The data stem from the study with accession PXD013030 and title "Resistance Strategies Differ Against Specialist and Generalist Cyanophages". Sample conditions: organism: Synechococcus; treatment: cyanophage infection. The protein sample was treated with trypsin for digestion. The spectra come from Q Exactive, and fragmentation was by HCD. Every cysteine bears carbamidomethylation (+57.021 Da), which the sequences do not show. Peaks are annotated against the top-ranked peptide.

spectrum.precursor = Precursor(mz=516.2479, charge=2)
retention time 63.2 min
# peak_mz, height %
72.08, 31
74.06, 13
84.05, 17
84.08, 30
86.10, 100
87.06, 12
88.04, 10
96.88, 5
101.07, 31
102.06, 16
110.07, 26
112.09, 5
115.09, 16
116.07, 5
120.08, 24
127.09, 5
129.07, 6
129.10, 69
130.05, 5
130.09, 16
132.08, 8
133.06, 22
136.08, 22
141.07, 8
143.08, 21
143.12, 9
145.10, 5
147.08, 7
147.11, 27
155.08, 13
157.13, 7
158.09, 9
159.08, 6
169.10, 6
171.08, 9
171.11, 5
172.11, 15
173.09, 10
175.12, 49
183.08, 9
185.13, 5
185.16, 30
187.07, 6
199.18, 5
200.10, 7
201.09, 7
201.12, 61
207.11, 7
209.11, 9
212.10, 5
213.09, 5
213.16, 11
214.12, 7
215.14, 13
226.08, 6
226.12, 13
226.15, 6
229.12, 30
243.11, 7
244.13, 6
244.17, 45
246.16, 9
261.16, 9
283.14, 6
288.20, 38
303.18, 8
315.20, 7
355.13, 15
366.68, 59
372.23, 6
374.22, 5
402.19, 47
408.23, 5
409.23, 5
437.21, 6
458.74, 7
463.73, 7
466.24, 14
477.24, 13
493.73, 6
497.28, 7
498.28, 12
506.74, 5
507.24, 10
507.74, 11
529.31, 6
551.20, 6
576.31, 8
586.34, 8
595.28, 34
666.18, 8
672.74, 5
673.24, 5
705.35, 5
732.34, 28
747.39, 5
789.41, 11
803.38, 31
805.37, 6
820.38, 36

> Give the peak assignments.
175.12 y1, 303.18 y2, 466.24 y3, 595.28 y4, 732.34 y5, 366.68 y5 2+, 803.38 y6, 402.19 y6 2+, 458.74 y7 2+, 229.12 b2, 437.21 b4, 158.09 y1-NH3, 88.04 a1, 201.12 a2, 507.24 precursor-H2O 2+, 84.05 imm(E-H2O), 86.10 imm(L/I), 101.07 imm(Q), 102.06 imm(E), 110.07 imm(H), 112.09 imm(R-NH3), 136.08 imm(Y), 507.74 precursor-H2O 2+ isotope

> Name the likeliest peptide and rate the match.
DIAHEYQR
Estimated confidence: almost certain, 99%

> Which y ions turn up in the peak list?
y1, y2, y3, y4, y5, y6 and y7.

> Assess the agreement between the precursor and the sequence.
Theoretical m/z 516.2489; mass error -1.9 ppm.

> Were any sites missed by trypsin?
No, none.